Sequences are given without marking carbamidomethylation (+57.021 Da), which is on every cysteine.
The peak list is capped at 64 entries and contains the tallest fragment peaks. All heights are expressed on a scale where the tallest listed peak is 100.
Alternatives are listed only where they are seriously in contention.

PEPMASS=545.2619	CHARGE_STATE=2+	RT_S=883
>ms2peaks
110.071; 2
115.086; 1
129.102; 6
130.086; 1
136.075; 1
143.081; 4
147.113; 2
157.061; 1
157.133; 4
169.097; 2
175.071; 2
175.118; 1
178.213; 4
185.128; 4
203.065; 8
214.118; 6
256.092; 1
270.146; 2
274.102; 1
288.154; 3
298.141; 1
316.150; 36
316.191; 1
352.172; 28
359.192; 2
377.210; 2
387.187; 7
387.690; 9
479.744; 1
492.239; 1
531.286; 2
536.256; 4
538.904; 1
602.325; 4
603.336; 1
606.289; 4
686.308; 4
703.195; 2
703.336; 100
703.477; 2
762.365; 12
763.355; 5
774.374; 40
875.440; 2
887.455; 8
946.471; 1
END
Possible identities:
1) SDIAPNDTTR, probability 0.99
Precursor error: -0.5 ppm; Intensity explained: 79%; Backbone bonds with an ion: 6 of 9; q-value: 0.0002
Fragment ions: y1 175.12, y3 377.21, y4 492.24, y6 703.34, y6++ 352.17, y7 774.37, y7++ 387.69, y8 887.46, b2 203.07, b3 316.15, b4 387.19, y6-NH3 686.31, b3-H2O 298.14, a2 175.07, a3 288.15, a4 359.19, prec-H2O++ 536.26, internal-IA-CO 157.13, internal-AP 169.10, internal-IA 185.13

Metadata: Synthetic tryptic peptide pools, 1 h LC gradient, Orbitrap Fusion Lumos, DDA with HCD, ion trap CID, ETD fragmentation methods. Experimental condition: run type: standard; material: synthetic tryptic peptide pool. Fragmentation was done with HCD. Source: synthetic peptides.